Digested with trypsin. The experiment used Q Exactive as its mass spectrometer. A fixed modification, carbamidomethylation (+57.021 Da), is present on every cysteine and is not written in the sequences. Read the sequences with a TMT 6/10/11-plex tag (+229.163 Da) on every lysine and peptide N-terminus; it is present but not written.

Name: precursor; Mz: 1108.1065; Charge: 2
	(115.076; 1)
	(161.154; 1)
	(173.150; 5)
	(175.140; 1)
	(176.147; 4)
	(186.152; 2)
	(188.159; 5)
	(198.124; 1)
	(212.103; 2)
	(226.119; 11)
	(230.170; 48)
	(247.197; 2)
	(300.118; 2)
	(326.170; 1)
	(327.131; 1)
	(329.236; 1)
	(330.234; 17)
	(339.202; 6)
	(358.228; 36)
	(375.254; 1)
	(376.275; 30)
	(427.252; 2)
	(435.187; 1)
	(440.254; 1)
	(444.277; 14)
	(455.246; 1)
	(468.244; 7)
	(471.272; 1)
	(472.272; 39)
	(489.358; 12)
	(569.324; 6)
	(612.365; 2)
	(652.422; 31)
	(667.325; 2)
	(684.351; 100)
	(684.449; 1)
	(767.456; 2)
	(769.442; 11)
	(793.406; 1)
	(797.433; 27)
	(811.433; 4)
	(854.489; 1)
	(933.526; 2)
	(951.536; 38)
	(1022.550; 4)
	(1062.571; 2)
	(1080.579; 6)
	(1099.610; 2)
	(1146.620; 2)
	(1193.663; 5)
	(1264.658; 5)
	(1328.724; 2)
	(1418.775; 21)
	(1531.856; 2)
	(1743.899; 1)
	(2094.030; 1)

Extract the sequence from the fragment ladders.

The precursor at m/z 1108.1065 with charge 2+ has a neutral mass of 2214.198 Da.

y series, read from the C-terminus, starting from water plus a proton (19.018):
y1 376.275: +357.257 = K(+229.16)
y2 489.358: +113.083 = L/I
y3 652.422: +163.064 = Y
y4 767.456: +115.034 = D
y5 854.489: +87.033 = S
y6 951.536: +97.047 = P
y7 1080.579: +129.043 = E
y8 1193.663: +113.084 = L/I
y10 1418.775: +225.112 = tentatively P + Q, order unknown
y11 1531.856: +113.081 = L/I
The whole peptide (MH+) lies 683.35 above the last y ion, matching an open gap

From a start of one proton (1.007), the b ions read from the N-terminal end:
b1 358.228: +357.221 = Q with the terminal +229.16
b2 472.272: +114.044 = N
b3 569.324: +97.052 = P
b4 684.351: +115.027 = D
b5 797.433: +113.082 = L/I
b7 1022.550: +225.117 = tentatively P + Q, order unknown

These singly charged ions give only part of the sequence: QNPDL[225.117]LEPSDYLK. L = Leu or Ile.

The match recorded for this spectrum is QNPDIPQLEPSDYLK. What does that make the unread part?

225.117: PQ, 225.111 by calculation
Peptide mass: 2214.194 Da (calculated).

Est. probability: 0.99
Assignments:
m/z 198.124: int PQ-CO
m/z 212.103: int NP
m/z 226.119: int PQ
m/z 230.170: cleaved tag
m/z 300.118: int PSD
m/z 326.170: int PDI
m/z 327.131: int NPD
m/z 330.234: a1
m/z 339.202: int IPQ
m/z 358.228: b1
m/z 376.275: y1
m/z 444.277: a2
m/z 455.246: b2-NH3
m/z 468.244: int PQLE
m/z 472.272: b2
m/z 489.358: y2
m/z 569.324: b3
m/z 652.422: y3
m/z 667.325: b4-NH3
m/z 684.351: b4
m/z 767.456: y4
m/z 769.442: a5
m/z 797.433: b5
m/z 854.489: y5
m/z 933.526: y6-H2O
m/z 951.536: y6
m/z 1022.550: b7
m/z 1062.571: y7-H2O
m/z 1080.579: y7
m/z 1193.663: y8
m/z 1418.775: y10
m/z 1531.856: y11